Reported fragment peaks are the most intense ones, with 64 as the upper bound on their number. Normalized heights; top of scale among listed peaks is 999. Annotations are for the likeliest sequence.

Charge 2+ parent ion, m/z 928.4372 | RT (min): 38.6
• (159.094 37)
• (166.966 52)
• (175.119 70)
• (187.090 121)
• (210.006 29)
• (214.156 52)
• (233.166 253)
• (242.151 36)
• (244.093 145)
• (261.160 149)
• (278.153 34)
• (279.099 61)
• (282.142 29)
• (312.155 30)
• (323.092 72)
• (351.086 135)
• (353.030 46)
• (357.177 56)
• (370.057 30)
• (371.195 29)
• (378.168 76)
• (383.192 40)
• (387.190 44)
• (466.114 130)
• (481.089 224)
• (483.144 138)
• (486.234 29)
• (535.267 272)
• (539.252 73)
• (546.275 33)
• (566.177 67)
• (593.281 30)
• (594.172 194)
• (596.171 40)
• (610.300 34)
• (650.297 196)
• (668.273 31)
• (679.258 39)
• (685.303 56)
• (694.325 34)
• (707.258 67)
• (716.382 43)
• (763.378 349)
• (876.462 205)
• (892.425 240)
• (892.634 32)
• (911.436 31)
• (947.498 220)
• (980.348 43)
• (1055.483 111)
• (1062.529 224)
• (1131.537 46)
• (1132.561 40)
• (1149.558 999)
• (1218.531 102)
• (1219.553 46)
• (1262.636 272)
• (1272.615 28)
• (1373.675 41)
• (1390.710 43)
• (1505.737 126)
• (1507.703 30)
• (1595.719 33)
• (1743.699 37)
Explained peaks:
y2	278.153
y4	593.281
y5	694.325
y7	892.425
y8	1055.483
y9	1218.531
y12	1595.719
b2	261.160
b4	539.252
y10-H2O++	650.297
a2	233.166
W immonium	159.094
Proposed sequence: FIYDVYYPTTWEMK 0.99
Modified residues: none; Molecular formula: C91H122N16O24S; Calculated mass: 1854.8539 Da; Share of listed intensity explained: 19%; Backbone bonds with an ion: 8 of 13; Measured neutral mass: 1854.860 Da

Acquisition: Digested with trypsin. The experiment used HCD for fragmentation.